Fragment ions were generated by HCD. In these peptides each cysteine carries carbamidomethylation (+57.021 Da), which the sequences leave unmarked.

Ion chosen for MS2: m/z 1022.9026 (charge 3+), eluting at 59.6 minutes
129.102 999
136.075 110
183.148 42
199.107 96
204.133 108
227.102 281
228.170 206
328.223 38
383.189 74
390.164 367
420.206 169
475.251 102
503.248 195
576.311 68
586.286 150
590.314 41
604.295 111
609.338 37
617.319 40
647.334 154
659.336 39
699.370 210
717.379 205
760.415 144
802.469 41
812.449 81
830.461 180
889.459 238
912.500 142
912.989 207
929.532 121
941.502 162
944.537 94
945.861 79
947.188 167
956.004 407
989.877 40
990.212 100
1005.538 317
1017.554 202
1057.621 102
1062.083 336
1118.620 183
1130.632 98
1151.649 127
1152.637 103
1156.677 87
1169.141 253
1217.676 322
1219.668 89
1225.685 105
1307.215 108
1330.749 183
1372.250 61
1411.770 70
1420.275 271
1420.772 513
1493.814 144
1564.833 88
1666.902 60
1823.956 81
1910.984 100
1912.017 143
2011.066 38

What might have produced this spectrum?
VKPEYLTLLVSGTTAYISLKELGGLSEGK (confidence 99%)

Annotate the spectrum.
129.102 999 y1-H2O
136.075 110 immonium Y
183.148 42 ?
199.107 96 int(PE-CO)
204.133 108 y2
227.102 281 int(PE)
228.170 206 b2
328.223 38 int(LTL)
383.189 74 ?
390.164 367 int(PEY)
420.206 169 y4
475.251 102 ?
503.248 195 int(PEYL)
576.311 68 ?
586.286 150 ?
590.314 41 y6
604.295 111 int(PEYLT)
609.338 37 y12^2
617.319 40 b5
647.334 154 y7
659.336 39 ?
699.370 210 ?
717.379 205 int(PEYLTL)
760.415 144 y8
802.469 41 ?
812.449 81 ?
830.461 180 ?
889.459 238 y9
912.500 142 y18^2
912.989 207 ?
929.532 121 ?
941.502 162 ?
944.537 94 b8
945.861 79 ?
947.188 167 ?
956.004 407 y19^2
989.877 40 y28^3
990.212 100 y28^3 iso1
1005.538 317 y20^2
1017.554 202 y10
1057.621 102 b9
1062.083 336 y21^2
1118.620 183 y22^2
1130.632 98 y11
1151.649 127 ?
1152.637 103 ?
1156.677 87 b10
1169.141 253 y23^2
1217.676 322 y12
1219.668 89 ?
1225.685 105 y24^2
1307.215 108 y25^2
1330.749 183 y13
1372.250 61 ?
1411.770 70 y27-NH3^2
1420.275 271 y27^2
1420.772 513 y27^2 iso1
1493.814 144 y14
1564.833 88 y15
1666.902 60 ?
1823.956 81 y18
1910.984 100 y19
1912.017 143 ?
2011.066 38 ?